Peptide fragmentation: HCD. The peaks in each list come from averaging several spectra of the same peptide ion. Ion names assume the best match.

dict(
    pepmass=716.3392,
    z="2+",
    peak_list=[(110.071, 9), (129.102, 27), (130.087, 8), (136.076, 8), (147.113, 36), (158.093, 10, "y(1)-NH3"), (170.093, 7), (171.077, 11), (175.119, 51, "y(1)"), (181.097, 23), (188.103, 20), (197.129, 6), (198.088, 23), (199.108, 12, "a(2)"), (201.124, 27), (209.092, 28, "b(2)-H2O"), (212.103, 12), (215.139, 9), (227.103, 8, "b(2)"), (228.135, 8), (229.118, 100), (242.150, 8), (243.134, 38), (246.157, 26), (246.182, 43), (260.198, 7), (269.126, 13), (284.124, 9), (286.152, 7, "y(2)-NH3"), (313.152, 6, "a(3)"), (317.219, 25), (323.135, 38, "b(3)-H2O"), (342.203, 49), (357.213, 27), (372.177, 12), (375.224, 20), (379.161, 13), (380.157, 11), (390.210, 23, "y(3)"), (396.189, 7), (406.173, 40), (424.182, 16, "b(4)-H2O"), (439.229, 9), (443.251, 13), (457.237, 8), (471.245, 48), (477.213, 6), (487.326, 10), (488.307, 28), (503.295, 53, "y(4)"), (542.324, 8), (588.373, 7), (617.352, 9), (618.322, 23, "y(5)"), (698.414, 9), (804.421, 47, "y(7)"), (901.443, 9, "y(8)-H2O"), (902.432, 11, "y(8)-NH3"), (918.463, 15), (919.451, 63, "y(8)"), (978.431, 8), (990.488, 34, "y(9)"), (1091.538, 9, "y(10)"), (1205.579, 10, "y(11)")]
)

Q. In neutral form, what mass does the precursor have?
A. Using (m/z − 1.00728) × 2, the mass is 1430.664 Da.

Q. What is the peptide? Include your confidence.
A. EPNTAN[+0.9840]SVDISQR - confident, 99%

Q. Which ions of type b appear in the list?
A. b2.

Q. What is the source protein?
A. Flagella synthesis protein FlgN (flgN, P43533), residues 63 to 75.

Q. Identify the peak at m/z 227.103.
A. The signal at m/z 227.103 is annotated b(2): the first 2 residues (EP), charge 1+.